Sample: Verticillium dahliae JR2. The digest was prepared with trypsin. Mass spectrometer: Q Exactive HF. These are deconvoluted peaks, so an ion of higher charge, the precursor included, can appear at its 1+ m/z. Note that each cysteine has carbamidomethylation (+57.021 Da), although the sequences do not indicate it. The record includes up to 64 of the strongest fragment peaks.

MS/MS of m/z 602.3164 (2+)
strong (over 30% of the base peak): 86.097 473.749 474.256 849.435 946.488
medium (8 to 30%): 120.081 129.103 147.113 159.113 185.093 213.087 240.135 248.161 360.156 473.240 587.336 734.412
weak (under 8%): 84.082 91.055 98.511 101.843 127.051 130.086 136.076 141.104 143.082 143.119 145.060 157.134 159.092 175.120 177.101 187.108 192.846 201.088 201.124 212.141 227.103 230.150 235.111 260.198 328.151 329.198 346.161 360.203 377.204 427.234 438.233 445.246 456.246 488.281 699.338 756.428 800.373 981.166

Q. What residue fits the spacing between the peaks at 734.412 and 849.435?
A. The residue mass of aspartate (D) is 115.027, which matches the gap of 115.023.

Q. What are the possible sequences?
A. GSLPDFLPETK
How sure: firm

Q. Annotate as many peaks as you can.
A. immonium K-NH3 = 84.082, immonium L/I = 86.097, immonium F = 120.081, b2-H2O = 127.051, y1-H2O = 129.103, y1-NH3 = 130.086, b2 = 145.060, y1 = 147.113, internal PD-CO = 185.093, internal SL = 201.124, internal PD = 213.087, internal PE = 227.103, a3 = 230.150, b3-H2O = 240.135, y2 = 248.161, internal PET = 328.151, internal PDF = 360.156, y3 = 377.204, y4-H2O = 456.246, internal LPDF = 473.240, y8++ = 473.749, y4 = 474.256, y5 = 587.336, internal PDFLPE = 699.338, y6 = 734.412, y7 = 849.435, y8 = 946.488

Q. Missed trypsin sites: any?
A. No missed sites.

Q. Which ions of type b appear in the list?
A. b2.

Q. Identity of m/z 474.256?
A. The peak at m/z 474.256 is assigned to y4, which represents the last 4 residues (PETK), charge 1+.